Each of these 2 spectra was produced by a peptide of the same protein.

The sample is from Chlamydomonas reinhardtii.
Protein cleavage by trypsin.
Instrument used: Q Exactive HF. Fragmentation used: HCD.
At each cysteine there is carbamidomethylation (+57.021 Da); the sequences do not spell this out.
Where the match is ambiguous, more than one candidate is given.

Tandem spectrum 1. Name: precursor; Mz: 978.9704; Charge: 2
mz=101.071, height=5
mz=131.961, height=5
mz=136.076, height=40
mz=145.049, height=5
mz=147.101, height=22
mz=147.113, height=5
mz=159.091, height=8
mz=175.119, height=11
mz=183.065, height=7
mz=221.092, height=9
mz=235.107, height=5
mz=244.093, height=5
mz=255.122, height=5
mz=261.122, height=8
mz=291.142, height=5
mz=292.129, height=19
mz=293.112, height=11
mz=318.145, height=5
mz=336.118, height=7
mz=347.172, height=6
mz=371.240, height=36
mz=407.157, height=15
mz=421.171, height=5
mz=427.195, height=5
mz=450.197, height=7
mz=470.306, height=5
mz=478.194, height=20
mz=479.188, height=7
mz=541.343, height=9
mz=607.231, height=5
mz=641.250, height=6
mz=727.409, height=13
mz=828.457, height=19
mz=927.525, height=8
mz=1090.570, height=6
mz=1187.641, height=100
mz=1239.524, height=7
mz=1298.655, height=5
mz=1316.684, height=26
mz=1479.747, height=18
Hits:
  ADYGAYEPYVTGEAVPVR, 98%
Interpreted peaks: {"y1": 175.119, "y3": 371.240, "y4": 470.306, "y5": 541.343, "y7": 727.409, "y8": 828.457, "y9": 927.525, "y11": 1187.641, "y12": 1316.684, "y13": 1479.747, "b4": 407.157, "b5": 478.194, "b6": 641.250, "a5": 450.197, "YG internal": 221.092, "AY internal": 235.107, "PY internal": 261.122, "YGA internal": 292.129, "YE internal": 293.112, "DYG internal": 336.118, "GAYE internal": 421.171, "immonium Y": 136.076}

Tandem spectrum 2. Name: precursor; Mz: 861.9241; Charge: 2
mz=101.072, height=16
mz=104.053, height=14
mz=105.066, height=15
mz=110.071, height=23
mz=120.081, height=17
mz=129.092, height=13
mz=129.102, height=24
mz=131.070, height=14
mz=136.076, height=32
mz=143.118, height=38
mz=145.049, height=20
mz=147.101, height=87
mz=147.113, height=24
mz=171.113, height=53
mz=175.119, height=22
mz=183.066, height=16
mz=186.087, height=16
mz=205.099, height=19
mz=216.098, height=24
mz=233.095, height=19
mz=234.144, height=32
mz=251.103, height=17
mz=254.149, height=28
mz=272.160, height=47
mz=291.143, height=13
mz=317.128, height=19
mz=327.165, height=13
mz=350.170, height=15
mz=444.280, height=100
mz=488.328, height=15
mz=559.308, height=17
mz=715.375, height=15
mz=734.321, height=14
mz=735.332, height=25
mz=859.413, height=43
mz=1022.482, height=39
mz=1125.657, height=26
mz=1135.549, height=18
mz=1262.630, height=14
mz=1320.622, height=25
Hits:
  AVTMGQLYGQDDPLSK, 99%
Interpreted peaks: {"y1": 147.113, "y2": 234.144, "y4": 444.280, "y5": 559.308, "y8": 859.413, "y9": 1022.482, "y10": 1135.549, "y12": 1320.622, "b2": 171.113, "b3": 272.160, "y1-H2O": 129.102, "b3-H2O": 254.149, "a2": 143.118, "GQ internal": 186.087, "TM-CO internal": 205.099, "TM internal": 233.095, "MGQ internal": 317.128, "immonium Q": 101.072, "immonium M": 104.053, "immonium Y": 136.076}

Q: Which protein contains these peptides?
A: Uncharacterized protein (CHLRE_12g555950v5, A0A2K3D5V4).